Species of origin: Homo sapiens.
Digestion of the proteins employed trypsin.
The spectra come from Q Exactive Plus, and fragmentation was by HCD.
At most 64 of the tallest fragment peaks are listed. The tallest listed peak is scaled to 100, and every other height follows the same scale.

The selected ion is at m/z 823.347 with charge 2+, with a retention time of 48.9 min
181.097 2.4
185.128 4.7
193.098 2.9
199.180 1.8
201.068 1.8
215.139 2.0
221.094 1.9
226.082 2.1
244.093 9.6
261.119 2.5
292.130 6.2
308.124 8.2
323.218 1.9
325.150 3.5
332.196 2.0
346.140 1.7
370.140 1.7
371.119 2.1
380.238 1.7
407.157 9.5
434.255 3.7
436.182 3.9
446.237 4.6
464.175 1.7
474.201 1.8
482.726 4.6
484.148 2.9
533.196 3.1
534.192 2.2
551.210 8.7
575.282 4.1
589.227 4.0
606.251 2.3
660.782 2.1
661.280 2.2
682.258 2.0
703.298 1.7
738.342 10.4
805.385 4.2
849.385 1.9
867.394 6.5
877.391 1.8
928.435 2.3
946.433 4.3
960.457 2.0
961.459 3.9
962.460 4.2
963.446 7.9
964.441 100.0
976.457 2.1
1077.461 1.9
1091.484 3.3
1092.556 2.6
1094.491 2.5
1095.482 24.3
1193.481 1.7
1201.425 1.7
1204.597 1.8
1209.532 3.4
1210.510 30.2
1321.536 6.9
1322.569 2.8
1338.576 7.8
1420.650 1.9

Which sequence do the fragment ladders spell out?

The precursor has m/z 823.347 and charge 2+, which gives a neutral mass of 1644.679 Da.

Reading from the C-terminal end, the y series starts at water plus a proton (19.018):
y1 185.128: +166.110 = R(+10.01)
y2 332.196: +147.068 = F
y3 446.237: +114.041 = N
y4 575.282: +129.045 = E
y5 738.342: +163.060 = Y
y6 867.394: +129.052 = E
y7 964.441: +97.047 = P
y8 1095.482: +131.041 = M
y9 1210.510: +115.028 = D
y10 1338.576: +128.066 = Q
Remainder from the last y ion to MH+: 307.11 = an unread stretch

b-ion series, N-terminus onward, starting at 1.007 (a proton):
b? 308.124: +307.117 = an unread stretch
b? 436.182: +128.058 = Q
b? 551.210: +115.028 = D
b? 682.258: +131.048 = M

What the steps support is (307.117 Da)QDMPEYENFR[+10.0083]; they leave the rest open.

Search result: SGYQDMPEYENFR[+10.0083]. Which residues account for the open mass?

307.117 Da is SGY, whose residues add up to 307.117.
Total: 1644.675 Da calculated, 1644.679 Da from the precursor.

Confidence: very strong
Fragment annotation: 964.441 is y7, 1210.510 is y9, 1095.482 is y8, 738.342 is y5, 244.093 is QD internal, 407.157 is YQD internal, 551.210 is b5, 308.124 is b3, 1338.576 is y10, 1321.536 is y10-NH3, 867.394 is y6, 292.130 is YQ internal, 185.128 is y1, 446.237 is y3, 482.726 is y7^2, 946.433 is y7-H2O, 575.282 is y4, 436.182 is b4, 533.196 is b5-H2O, 193.098 is GY-CO internal, 661.280 is y10-NH3^2, 660.782 is y10-H2O^2, 682.258 is b6, 332.196 is y2, 1077.461 is y8-H2O, 221.094 is GY internal, 849.385 is y6-H2O, 1193.481 is y9-NH3, 464.175 is GYQD internal